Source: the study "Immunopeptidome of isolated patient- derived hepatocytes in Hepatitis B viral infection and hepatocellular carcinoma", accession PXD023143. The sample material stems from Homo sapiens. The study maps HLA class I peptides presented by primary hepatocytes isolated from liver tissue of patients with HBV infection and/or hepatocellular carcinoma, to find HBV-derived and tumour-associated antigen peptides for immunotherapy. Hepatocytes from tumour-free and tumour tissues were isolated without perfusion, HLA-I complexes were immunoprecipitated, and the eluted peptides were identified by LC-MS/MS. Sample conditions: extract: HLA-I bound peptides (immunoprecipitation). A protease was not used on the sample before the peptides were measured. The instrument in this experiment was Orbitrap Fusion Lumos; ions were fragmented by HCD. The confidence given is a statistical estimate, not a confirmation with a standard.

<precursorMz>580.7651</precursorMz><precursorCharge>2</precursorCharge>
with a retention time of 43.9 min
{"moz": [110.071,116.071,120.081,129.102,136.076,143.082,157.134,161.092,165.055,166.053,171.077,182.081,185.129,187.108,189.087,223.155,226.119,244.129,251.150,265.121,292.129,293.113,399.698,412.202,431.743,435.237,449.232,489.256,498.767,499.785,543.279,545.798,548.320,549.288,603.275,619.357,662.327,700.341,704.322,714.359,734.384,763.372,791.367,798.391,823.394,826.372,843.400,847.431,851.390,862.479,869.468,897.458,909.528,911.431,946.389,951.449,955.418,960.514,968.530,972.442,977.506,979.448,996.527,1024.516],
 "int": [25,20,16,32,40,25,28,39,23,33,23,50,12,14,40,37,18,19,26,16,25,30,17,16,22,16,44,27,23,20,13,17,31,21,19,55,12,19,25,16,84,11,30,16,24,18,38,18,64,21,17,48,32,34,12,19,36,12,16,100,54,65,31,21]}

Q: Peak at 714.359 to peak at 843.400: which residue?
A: The two peaks differ by 129.041; this matches glutamate (E), residue mass 129.043.

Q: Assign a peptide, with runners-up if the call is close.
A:
  STEERTFQY - confident, 99%

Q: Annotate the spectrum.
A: 182.081: y1 +Y | 714.359: y5 | 843.400: y6 +E | 972.442: y7 +E | 189.087: b2 +ST | 603.275: b5 +EER | 704.322: b6 +T | 851.390: b7 +F | 979.448: b8 +Q | 292.129: y2-18 | 293.113: y2-17 | 826.372: y6-17 | 955.418: y7-17 | 171.077: b2-18 | 161.092: a2 | 823.394: a7 | 951.449: a8 | 120.081: imm(F) | 136.076: imm(Y)
Likely also present: ALDKDAPLRY [z=2] - 185.129: b2 | 543.279: b5 | 548.320: y4 | 619.357: y5 | 734.384: y6 | 862.479: y7 | 977.506: y8